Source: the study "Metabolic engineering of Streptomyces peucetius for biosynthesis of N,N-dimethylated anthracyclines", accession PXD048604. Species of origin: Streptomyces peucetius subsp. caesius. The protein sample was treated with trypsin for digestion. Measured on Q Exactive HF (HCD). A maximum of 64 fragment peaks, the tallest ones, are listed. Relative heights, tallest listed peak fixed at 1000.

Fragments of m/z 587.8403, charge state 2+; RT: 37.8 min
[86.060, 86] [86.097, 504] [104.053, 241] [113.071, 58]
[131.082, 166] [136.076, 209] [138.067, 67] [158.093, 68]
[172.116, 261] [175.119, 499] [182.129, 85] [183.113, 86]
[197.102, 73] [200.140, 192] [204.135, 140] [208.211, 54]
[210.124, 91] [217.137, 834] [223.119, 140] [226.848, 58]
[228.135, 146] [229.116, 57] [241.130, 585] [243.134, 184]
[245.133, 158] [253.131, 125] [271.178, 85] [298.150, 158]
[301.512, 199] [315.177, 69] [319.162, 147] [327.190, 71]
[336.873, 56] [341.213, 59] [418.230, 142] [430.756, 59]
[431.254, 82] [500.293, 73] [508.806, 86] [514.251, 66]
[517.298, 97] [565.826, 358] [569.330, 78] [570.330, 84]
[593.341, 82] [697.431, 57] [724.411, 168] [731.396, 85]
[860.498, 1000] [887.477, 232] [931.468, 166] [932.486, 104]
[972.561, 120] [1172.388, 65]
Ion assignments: 86.097 = L/I immonium | 131.082 = a1 | 136.076 = Y immonium | 158.093 = y1-NH3 | 175.119 = y1 | 271.178 = y2-NH3 | 298.150 = b2-NH3 | 315.177 = b2 | 327.190 = b6²⁺ | 430.756 = y8²⁺ | 500.293 = y9-NH3²⁺ | 508.806 = y9²⁺ | 593.341 = y5 | 724.411 = b7 | 860.498 = y8 | 887.477 = b8
Possible identities:
1) [Carbamidomethyl]-TRPGLAAYLR | 80%
2) anything else | 20%
Measured neutral mass: 1173.666 Da